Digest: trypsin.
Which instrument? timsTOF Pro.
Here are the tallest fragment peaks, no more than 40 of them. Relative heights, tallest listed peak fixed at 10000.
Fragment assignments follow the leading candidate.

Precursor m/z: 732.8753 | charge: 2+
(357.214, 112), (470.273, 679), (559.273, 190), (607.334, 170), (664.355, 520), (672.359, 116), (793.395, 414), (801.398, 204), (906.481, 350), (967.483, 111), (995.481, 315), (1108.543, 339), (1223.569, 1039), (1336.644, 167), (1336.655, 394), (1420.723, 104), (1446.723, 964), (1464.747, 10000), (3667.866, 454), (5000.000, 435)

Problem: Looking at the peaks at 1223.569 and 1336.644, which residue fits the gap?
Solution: Delta = 113.075; match: leucine or isoleucine (L/I) (residue mass 113.084).

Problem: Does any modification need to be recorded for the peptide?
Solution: No, nothing to report.

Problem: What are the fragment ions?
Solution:
p	1464.747
y(11)	1223.569
y(4)	470.273
y(6)	664.355
y(7)	793.395
y(8)	906.481
y(10)	1108.543
b(9)	995.481
b(7)	801.398
b(5)	559.273
y(5)	607.334
y(12)	1336.644
b(6)	672.359
b(3)	357.214
a(9)	967.483

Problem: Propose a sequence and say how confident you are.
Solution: KIDSDLEGHPTPR (99%)

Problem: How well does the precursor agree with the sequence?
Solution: The theoretical m/z is 732.8757, which gives an error of -0.6 ppm.

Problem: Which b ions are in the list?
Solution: b3, b5, b6, b7 and b9.